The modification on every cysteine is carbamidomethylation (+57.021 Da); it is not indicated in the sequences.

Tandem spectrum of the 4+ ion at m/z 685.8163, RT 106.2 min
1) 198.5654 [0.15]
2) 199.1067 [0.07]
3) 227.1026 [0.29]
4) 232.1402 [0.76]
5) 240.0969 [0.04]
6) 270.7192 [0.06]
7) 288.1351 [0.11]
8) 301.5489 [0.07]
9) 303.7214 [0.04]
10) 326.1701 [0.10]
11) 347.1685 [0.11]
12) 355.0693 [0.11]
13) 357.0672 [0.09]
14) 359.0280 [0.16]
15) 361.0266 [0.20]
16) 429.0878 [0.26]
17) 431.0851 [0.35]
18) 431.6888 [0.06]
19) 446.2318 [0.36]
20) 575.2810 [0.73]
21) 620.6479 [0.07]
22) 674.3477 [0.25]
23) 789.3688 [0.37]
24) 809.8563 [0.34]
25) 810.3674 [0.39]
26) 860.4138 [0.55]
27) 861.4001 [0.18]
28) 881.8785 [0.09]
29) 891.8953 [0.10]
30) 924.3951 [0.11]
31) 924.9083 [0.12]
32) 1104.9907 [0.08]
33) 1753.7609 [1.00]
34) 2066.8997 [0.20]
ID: GTFPEVYVPTVFENYVADVEVDGR plus a calcium ion in place of two protons (+37.947 Da), site not determined
How sure: 40%
Neutral mass: 2739.236 Da
Fragment matches:
199.1067: int PT
227.1026: int PE
232.1402: y2
288.1351: b3-H2O
326.1701: int PEV
347.1685: y3
446.2318: y4
575.2810: y5
674.3477: y6
789.3688: y7
860.4138: y8
924.3951: y16(2+)
1104.9907: y19(2+)
2066.8997: b18

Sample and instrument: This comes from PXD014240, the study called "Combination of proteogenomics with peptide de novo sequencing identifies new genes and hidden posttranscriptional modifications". The sample derives from Sordaria macrospora. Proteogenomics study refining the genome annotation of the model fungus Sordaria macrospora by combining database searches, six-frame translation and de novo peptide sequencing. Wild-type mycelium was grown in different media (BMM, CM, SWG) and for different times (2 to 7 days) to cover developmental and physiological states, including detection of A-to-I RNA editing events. Experimental condition: strain: R19027 (wild type); genotype: wild type; genome: PRJNA391581; material: mycelium; time: 7 days; medium: BMM liquid medium; method: trypsin digestion, pH 8. Proteolysis: trypsin.